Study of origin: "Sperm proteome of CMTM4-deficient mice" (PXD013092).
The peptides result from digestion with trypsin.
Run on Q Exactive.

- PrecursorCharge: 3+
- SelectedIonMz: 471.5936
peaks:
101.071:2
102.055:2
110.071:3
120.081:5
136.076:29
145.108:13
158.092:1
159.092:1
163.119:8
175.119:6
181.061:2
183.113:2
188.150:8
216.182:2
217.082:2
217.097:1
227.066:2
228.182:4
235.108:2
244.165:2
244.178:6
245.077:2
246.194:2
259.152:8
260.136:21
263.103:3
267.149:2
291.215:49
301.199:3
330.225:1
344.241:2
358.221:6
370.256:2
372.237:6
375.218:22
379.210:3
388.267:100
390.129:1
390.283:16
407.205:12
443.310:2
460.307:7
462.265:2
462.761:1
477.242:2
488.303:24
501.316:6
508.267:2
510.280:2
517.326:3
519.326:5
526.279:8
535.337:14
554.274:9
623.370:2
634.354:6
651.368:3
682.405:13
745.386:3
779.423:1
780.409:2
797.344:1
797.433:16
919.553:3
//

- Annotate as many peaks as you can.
  291.22 = y1 +K[iTRAQ4plex], 390.28 = y2 +V, 519.33 = y3 +E, 634.35 = y4 +D, 244.18 = b1 +[iTRAQ4plex]-V, 375.22 = b2 +M, 488.30 = b3 +I, 651.37 = b4 +Y, 779.42 = b5 +Q, 501.32 = y3-H2O, 745.39 = y5-NH3, 216.18 = a1, 460.31 = a3, 623.37 = a4, 101.07 = Q immonium, 102.06 = E immonium, 136.08 = Y immonium, 145.11 = cleaved tag

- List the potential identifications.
  #1 [iTRAQ4plex]-VMIYQDEVK[iTRAQ4plex] - 0.99

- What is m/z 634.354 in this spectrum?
  m/z 634.354 = y4; the last 4 residues (DEVK), charge 1+.

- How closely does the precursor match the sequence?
  The expected m/z is 471.5948, making the error -2.5 ppm.

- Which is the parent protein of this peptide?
  Caveolae-associated protein 1 (Cavin1, O54724), residues 155 to 163.

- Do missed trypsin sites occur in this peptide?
  No missed sites.